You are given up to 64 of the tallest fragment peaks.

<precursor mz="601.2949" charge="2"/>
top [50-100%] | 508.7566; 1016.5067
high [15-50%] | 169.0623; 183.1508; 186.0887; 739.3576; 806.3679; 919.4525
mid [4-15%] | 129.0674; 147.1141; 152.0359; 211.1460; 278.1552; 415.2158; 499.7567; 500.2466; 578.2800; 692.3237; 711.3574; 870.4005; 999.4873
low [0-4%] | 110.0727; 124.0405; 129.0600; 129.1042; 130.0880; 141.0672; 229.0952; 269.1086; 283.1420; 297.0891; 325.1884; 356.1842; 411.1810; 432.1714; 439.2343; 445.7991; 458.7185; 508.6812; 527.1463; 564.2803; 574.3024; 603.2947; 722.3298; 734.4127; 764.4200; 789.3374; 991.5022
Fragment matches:
508.76	y8++
1016.51	y8
806.37	y6
186.09	b2
169.06	b2-NH3
183.15	int. PL-CO
919.45	y7
739.36	int. PLNNYH
278.16	y2
415.22	y3
500.25	y8-NH3++
211.15	int. PL
692.32	y5
147.11	y1
999.49	y8-NH3
578.28	y4
325.19	int. PLN
269.11	int. HM
439.23	int. PLNN
110.07	H immonium
789.34	y6-NH3
283.14	b3
129.10	y1-H2O
432.17	int. YHM
130.09	y1-NH3
229.10	int. NN
Sequence: GQPLNNYHMK (99%)
Mods: none
Formula: C52H80N16O15S
Observed mass: 1200.575 Da

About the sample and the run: Taxon: Homo sapiens. The fragments were produced by HCD.